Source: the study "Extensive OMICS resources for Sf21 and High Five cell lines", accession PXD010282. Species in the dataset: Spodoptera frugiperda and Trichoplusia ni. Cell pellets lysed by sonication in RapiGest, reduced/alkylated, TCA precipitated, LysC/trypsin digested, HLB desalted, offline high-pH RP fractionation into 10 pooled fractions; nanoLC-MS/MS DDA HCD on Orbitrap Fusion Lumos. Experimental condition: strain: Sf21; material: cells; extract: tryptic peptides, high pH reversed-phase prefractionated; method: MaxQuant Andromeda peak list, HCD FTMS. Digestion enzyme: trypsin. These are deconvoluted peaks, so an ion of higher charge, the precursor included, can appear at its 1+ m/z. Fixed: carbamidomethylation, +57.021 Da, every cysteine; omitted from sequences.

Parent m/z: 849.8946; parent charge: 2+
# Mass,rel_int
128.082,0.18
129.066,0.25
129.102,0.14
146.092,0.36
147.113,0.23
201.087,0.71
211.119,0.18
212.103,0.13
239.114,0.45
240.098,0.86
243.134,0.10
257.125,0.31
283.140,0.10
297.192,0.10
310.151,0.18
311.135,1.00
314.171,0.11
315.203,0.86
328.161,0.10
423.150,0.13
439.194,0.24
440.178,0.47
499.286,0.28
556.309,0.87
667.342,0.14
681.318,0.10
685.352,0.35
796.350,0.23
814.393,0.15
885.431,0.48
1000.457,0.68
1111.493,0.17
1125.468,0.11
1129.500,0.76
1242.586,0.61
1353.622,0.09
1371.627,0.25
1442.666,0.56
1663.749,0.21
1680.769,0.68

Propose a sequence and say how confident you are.
QQAELEDAEEGPSPAK
Confidence: secure

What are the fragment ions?
311.135 b3-NH3 | 556.309 y6 | 315.203 y3 | 240.098 b2-NH3 | 1129.500 y11 | 201.087 int AE | 1000.457 y10 | 1242.586 y12 | 1442.666 y14 | 885.431 y9 | 440.178 b4-NH3 | 239.114 b2-H2O | 685.352 y7 | 257.125 b2 | 499.286 y5 | 1371.627 y13 | 439.194 b4-H2O | 147.113 y1 | 796.350 b7-H2O | 310.151 b3-H2O | 1111.493 y11-H2O | 814.393 y8 | 129.102 y1-H2O | 667.342 y7-H2O | 1125.468 b10-H2O | 314.171 int AEL | 681.318 b6-H2O | 328.161 b3 | 297.192 y3-H2O | 243.134 int EL | 1353.622 y13-H2O